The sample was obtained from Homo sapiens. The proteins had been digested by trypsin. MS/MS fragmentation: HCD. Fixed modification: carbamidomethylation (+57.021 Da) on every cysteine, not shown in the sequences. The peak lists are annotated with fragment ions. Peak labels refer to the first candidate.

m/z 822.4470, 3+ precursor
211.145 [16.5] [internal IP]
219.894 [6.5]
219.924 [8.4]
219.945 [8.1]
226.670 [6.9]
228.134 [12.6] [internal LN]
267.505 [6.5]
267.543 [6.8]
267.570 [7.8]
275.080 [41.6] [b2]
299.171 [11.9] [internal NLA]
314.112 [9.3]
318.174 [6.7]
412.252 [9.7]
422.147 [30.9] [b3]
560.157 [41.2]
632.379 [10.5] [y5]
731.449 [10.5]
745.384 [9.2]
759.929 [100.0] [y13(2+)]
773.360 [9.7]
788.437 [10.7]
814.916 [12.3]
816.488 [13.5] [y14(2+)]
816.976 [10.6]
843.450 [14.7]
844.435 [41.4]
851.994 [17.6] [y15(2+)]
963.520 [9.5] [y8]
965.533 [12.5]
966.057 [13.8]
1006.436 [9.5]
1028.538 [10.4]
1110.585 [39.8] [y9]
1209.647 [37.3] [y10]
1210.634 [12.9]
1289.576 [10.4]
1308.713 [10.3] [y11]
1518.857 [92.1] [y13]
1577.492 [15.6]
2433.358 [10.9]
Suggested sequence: NCFLNLAIPIVVFTETTEVRK with an M+1 precursor
Match probability: 65%
Other possibilities: NCFLN(+0.98)LAIPIVVFTETTEVRK (25%)
Protein match: Ubiquitin-like modifier-activating enzyme 6 (UBA6, A0AVT1)
Residues: 923-943
Protein's organism: Homo sapiens
Neutral mass: 2464.319 Da (M+1 peak)